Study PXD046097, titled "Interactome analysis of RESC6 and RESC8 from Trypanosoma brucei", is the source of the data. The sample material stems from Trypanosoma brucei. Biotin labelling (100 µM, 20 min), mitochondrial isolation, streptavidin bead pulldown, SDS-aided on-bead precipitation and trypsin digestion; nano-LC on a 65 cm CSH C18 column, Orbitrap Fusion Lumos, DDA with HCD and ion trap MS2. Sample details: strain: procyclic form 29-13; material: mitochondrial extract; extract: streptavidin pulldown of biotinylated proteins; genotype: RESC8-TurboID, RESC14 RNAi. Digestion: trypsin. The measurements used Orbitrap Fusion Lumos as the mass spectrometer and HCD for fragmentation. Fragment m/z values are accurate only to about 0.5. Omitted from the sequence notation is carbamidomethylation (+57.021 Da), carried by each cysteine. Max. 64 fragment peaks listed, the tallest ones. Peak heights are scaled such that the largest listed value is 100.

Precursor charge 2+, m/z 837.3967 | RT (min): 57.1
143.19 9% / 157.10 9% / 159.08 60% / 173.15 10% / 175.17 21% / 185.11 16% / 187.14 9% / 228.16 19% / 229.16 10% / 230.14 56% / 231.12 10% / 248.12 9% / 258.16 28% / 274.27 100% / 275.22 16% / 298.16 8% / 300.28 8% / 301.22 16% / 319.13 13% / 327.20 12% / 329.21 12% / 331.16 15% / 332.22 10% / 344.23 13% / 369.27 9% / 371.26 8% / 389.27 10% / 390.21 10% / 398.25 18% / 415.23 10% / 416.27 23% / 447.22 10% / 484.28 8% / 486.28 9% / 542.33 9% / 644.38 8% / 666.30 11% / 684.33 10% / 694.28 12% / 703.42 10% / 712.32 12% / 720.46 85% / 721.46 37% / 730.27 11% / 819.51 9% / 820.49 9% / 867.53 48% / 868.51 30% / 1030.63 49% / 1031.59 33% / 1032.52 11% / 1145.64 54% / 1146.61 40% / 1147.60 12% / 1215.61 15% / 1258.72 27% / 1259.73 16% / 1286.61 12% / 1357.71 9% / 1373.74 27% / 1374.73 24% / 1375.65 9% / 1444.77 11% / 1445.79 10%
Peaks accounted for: y(1) +R = 175.17; y(2) +V = 274.27; y(3) +D = 389.27; y(6) +PYA = 720.46; y(7) +F = 867.53; y(8) +Y = 1030.63; y(9) +D = 1145.64; y(10) +L = 1258.72; y(11) +D = 1373.74; y(12) +A = 1444.77; b(2) +SA = 159.08; b(3) +A = 230.14; b(4) +A = 301.22; b(5) +D = 416.27; b(7) +LD = 644.38; y(1)-H2O = 157.10; y(3)-H2O = 371.26; y(6)-NH3 = 703.42; b(5)-H2O = 398.25; y(6)+i = 721.46; y(7)+i = 868.51; y(8)+i = 1031.59; y(9)+i = 1146.61; y(10)+i = 1259.73; y(11)+i = 1374.73; y(12)+i = 1445.79
First choice: SAAADLDYFPYADVR
Probability: 99%
Modifications: none | Monoisotopic mass: 1672.7733 Da | Precursor error: +3.3 ppm | Explained intensity: 66% | From protein: Uncharacterized protein (Tb09.160.0790, Q38FW0) | Species: Trypanosoma brucei | Precursor neutral mass: 1672.779 Da | Order not shown by the fragments: S1-A2, P10-A12